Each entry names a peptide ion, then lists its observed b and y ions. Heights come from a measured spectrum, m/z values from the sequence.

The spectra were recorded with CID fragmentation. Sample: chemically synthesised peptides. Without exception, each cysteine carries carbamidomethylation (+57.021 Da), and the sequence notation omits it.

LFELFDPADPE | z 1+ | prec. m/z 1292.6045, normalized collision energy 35
390.202 1 b3+
503.286 2 b4+
528.230 14 y5+
643.257 6 y6+
650.355 6 b5+
765.382 27 b6+
903.409 2 y8+
933.472 13 b8+
1032.452 4 y9+
1048.499 100 b9+
1145.551 5 b10+

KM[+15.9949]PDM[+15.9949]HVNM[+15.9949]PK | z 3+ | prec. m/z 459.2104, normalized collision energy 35
244.166 2 y2+
276.138 3 b2+
371.189 6 y6++
386.659 8 b6++
391.201 2 y3+
436.194 12 b7++
444.707 100 y7++
488.217 24 b4+
493.215 2 b8++
502.220 2 y8++
505.244 14 y4+
550.747 21 y9++
566.733 5 b9++
604.312 9 y5+
615.259 11 b10++
624.265 24 y10++

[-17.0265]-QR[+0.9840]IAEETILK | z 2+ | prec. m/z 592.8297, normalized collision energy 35
260.197 22 y2+
269.124 30 b2+
356.169 3 b6++
373.281 33 y3+
382.208 43 b3+
402.229 1 y7++
406.693 3 b7++
453.246 29 b4+
458.771 12 y8++
463.235 5 b8++
474.329 51 y4+
519.777 13 b9++
537.314 3 y9++
582.288 37 b5+
603.371 64 y5+
711.331 18 b6+
732.414 48 y6+
803.451 100 y7+
812.378 32 b7+
916.535 97 y8+
925.463 26 b8+
1038.547 36 b9+

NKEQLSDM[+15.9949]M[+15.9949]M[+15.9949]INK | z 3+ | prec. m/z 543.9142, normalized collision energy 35
187.624 4 y3++
243.145 10 b2+
250.627 2 b4++
261.156 39 y2+
307.169 3 b5++
334.659 7 y5++
350.685 6 b6++
372.188 19 b3+
374.240 16 y3+
408.198 31 b7++
465.690 29 y7++
481.716 13 b8++
500.246 71 b4+
509.206 71 y8++
521.275 40 y4+
555.234 7 b9++
565.748 15 y9++
613.330 35 b5+
628.751 22 b10++
629.777 26 y10++
668.311 55 y5+
685.293 73 b11++
694.299 64 y11++
700.362 33 b6+
742.315 100 b12++
758.346 51 y12++
815.389 17 b7+
930.373 13 y7+
962.425 2 b8+
1017.405 5 y8+

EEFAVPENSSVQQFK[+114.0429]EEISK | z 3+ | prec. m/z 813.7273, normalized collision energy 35
477.198 1 b4+
576.266 3 b5+
932.458 100 y15++
982.455 6 b16++
1017.511 2 y17++
1091.045 5 y18++

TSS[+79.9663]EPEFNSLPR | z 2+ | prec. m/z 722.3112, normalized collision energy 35
272.172 27 y2+
356.085 2 b3+
385.256 9 y3+
472.288 15 y4+
480.251 33 y8++
485.128 8 b4+
544.772 2 y9++
586.331 21 y5+
628.271 25 y10++
671.787 2 y11++
711.223 2 b6+
733.399 11 y6+
858.292 1 b7+
862.442 5 y7+
959.495 100 y8+
972.335 3 b8+
1059.367 2 b9+
1088.537 5 y9+
1172.451 5 b10+
1255.535 3 y10+

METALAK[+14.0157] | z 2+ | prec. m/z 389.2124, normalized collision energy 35
161.128 2 y1+
232.166 3 y2+
261.090 44 b2+
345.250 4 y3+
362.138 6 b3+
416.287 9 y4+
433.175 1 b4+
517.334 100 y5+
546.259 2 b5+
646.377 30 y6+

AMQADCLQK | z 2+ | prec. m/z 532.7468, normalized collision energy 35
203.085 14 b2+
275.171 7 y2+
331.143 21 b3+
332.160 3 y5++
388.255 5 y3+
402.181 15 b4+
431.708 100 y7++
497.228 15 y8++
517.208 8 b5+
548.286 14 y4+
663.313 39 y5+
677.238 3 b6+
734.350 82 y6+
790.322 9 b7+
862.409 61 y7+
918.381 29 b8+